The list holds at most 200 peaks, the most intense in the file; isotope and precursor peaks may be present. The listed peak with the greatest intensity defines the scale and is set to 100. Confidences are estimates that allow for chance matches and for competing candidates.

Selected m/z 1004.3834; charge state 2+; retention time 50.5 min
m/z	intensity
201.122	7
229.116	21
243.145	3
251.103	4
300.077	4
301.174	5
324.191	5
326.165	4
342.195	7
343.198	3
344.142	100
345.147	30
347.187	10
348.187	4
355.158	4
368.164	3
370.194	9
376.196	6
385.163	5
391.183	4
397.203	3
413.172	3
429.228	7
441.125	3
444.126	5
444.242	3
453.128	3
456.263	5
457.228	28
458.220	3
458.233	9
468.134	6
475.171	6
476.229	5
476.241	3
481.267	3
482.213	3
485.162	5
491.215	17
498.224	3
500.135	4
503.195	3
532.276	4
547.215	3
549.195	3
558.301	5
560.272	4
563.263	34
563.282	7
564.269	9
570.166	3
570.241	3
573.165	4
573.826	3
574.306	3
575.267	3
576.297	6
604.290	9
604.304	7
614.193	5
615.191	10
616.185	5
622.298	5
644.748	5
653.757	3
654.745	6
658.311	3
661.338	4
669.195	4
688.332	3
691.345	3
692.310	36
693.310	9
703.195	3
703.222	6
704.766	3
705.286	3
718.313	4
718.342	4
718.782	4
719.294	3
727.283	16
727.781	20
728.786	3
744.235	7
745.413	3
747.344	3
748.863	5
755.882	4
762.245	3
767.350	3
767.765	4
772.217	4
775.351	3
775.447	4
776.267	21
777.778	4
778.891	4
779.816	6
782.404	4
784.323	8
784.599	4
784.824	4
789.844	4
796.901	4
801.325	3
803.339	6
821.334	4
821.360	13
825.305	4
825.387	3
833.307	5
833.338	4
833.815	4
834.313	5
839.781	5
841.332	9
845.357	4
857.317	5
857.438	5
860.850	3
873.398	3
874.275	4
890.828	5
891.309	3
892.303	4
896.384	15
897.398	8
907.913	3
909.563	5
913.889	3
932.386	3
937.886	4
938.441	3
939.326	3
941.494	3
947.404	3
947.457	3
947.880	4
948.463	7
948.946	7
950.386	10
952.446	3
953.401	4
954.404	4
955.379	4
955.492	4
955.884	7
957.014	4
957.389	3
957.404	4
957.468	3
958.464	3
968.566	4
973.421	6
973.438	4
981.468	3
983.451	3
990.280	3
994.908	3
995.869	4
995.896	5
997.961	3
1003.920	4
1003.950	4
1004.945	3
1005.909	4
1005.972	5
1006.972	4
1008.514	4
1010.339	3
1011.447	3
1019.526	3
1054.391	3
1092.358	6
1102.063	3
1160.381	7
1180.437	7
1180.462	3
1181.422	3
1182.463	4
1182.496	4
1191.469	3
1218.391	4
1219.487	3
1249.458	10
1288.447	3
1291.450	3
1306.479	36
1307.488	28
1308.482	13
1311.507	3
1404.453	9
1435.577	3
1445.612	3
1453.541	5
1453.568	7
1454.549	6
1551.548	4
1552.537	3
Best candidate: DIDLFGS(ph)DDEEESEEAK (prob. 0.99)
Mods: phosphorylation on S7 | Calculated monoisotopic mass: 2006.7518 Da | Explained intensity: 44% | Backbone bonds with an ion: 11 of 16 | Taxon: Homo sapiens | Termini: one end was not made by the enzyme | Order not fixed by the main ion series: D1-I2, G6-S7, E15-K17
Interpreted peaks:
201.12 a2
229.12 b2
344.14 b3
345.15 b3 iso1
347.19 y3
429.23 a4
457.23 b4
458.22 y4-H2O
458.23 b4 iso1
476.23 y4
563.26 y5
564.27 y5 iso1
576.30 a5
604.30 b5
692.31 y6
693.31 y6 iso1
727.28 y13-H3PO4++
727.78 y13-H3PO4++ iso1
767.77 y13-NH3++
776.27 y13++
803.34 y7-H2O
821.36 y7
841.33 y15-H3PO4++
845.36 b8-H3PO4
932.39 y8-H2O
950.39 y8
955.38 precursor-H3PO4++
955.88 precursor-H3PO4++ iso1
995.87 precursor-NH3++
1180.44 y10
1249.46 y11-H3PO4
1306.48 y12-H3PO4
1307.49 y12-H3PO4 iso1
1308.48 y12-H3PO4 iso2
1404.45 y12
1453.57 y13-H3PO4
1551.55 y13

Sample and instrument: The sample originates from Homo sapiens. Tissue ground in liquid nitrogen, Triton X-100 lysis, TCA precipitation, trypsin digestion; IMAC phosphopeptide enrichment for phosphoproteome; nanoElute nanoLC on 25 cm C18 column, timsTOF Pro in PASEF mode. enzyme=trypsin.